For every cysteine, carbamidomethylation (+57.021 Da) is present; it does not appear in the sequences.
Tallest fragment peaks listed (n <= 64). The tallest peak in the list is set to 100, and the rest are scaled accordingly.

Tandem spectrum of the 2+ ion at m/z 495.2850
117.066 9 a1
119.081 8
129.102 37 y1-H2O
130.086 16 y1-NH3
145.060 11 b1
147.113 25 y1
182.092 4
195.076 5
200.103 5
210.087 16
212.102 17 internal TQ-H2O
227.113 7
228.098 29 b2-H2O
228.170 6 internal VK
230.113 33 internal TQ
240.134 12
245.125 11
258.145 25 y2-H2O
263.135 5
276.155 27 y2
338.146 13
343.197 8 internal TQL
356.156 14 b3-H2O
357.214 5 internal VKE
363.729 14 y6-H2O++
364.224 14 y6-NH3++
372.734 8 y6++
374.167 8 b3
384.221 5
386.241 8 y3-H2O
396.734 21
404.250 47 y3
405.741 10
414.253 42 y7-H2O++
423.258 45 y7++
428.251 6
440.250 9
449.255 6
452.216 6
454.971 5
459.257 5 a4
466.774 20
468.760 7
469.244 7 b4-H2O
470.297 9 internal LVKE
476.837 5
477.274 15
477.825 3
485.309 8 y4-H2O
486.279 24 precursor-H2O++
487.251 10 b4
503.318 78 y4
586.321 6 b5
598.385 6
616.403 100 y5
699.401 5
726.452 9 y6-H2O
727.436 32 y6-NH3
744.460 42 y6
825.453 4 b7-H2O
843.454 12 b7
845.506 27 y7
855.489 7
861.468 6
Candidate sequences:
* (carb)-TTQLVKEK (prob. 0.99)
Elemental formula: C42H76N12O15; Calculated mass: 988.5553 Da; Precursor mass error: +0.1 ppm; Intensity explained: 78%; Source protein: Small ribosomal subunit protein mS27 (MRPS27, Q92552); Species: Homo sapiens

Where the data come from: Species: Homo sapiens. For these spectra the fragmentation method was HCD.